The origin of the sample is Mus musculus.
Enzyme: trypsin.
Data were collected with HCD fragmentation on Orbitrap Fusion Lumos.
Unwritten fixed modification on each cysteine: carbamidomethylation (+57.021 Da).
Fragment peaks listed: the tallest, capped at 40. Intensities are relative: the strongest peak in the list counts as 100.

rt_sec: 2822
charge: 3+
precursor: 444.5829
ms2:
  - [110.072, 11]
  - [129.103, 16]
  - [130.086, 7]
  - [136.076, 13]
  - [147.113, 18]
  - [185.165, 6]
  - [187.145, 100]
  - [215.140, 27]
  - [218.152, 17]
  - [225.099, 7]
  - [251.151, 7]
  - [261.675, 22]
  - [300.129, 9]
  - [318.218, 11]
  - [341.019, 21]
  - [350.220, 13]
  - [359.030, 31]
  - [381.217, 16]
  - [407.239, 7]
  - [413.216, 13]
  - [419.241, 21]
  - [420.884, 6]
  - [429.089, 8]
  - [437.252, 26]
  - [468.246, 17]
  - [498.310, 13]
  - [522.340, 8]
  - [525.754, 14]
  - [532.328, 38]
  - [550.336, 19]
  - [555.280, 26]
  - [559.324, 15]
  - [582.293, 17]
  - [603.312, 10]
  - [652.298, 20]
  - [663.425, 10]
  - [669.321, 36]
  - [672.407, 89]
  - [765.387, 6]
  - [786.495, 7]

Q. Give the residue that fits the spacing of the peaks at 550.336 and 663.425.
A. A residue mass of 113.084, that of leucine or isoleucine (L/I), matches the observed gap of 113.089.

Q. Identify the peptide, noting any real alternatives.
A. VIHSILNSSYAK, 99%

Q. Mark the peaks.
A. 110.072 [imm. H] | 129.103 [y1-H2O] | 130.086 [y1-NH3] | 136.076 [imm. Y] | 147.113 [y1] | 185.165 [a2] | 218.152 [y2] | 225.099 [internal HS] | 251.151 [internal IH] | 350.220 [b3] | 381.217 [y3] | 419.241 [b4-H2O] | 437.252 [b4] | 468.246 [y4] | 522.340 [a5] | 532.328 [b5-H2O] | 550.336 [b5] | 555.280 [y5] | 652.298 [y6-NH3] | 663.425 [b6] | 669.321 [y6] | 765.387 [y7-NH3]

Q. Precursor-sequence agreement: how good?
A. m/z (calc) = 444.5821; error = +1.8 ppm.

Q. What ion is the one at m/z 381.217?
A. m/z 381.217 = y3; the last 3 residues (YAK), charge 1+.